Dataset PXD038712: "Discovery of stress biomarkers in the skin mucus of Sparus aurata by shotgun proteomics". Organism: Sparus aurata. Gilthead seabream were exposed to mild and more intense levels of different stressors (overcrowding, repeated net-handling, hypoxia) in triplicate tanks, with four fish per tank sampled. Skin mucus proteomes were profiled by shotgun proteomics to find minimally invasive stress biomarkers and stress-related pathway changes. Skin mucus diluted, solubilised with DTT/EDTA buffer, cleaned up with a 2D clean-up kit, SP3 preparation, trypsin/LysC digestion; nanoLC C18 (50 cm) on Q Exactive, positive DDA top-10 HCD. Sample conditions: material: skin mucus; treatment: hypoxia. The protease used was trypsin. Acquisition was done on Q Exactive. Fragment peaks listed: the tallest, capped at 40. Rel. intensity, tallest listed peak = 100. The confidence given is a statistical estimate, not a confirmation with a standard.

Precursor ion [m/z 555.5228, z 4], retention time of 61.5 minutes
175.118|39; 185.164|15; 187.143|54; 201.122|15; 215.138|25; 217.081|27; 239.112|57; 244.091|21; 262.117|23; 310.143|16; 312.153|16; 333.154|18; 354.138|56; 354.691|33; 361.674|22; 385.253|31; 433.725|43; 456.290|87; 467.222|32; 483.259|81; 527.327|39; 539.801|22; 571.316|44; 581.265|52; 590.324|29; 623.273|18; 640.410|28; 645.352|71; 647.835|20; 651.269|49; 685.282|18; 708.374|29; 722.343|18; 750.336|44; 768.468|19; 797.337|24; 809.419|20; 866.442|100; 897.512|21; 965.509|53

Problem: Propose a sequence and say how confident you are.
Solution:
1) THDLNTDQDTIVGTHDAPIR (confidence 0.99)

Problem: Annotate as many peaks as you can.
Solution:
| m/z | ion |
|---|---|
| 175.118 | y1 |
| 385.253 | y3 |
| 456.290 | y4 |
| 571.316 | y5 |
| 708.374 | y6 |
| 354.691 | y6²⁺ |
| 809.419 | y7 |
| 866.442 | y8 |
| 433.725 | y8²⁺ |
| 965.509 | y9 |
| 483.259 | y9²⁺ |
| 539.801 | y10²⁺ |
| 590.324 | y11²⁺ |
| 647.835 | y12²⁺ |
| 239.112 | b2 |
| 354.138 | b3 |
| 467.222 | b4 |
| 581.265 | b5 |
| 797.337 | b7 |
| 187.143 | int TI-CO |
| 215.138 | int TI |
| 217.081 | int TD |
| 244.091 | int DQ |